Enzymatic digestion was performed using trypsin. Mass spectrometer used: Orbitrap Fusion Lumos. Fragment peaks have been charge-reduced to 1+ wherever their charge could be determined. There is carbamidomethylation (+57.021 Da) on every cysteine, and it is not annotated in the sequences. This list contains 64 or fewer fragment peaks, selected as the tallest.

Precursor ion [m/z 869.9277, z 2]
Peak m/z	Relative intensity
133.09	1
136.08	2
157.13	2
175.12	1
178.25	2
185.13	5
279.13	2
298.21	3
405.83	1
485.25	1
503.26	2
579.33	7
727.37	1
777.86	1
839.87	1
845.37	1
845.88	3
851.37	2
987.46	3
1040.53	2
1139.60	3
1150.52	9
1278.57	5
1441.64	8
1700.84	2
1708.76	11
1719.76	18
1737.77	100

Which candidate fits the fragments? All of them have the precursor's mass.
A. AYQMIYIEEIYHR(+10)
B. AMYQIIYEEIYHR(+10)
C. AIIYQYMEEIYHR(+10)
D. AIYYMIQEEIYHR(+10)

C, namely AIIYQYMEEIYHR(+10).

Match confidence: firm, 99%
Ion assignments:
m/z 485.25: y3 +YHR(+10)
m/z 727.37: y5 +EI
m/z 987.46: y7 +ME
m/z 1150.52: y8 +Y
m/z 1278.57: y9 +Q
m/z 1441.64: y10 +Y
m/z 185.13: b2 +AI
m/z 298.21: b3 +I
m/z 777.86: b12^2
m/z 157.13: a2
m/z 136.08: immonium Y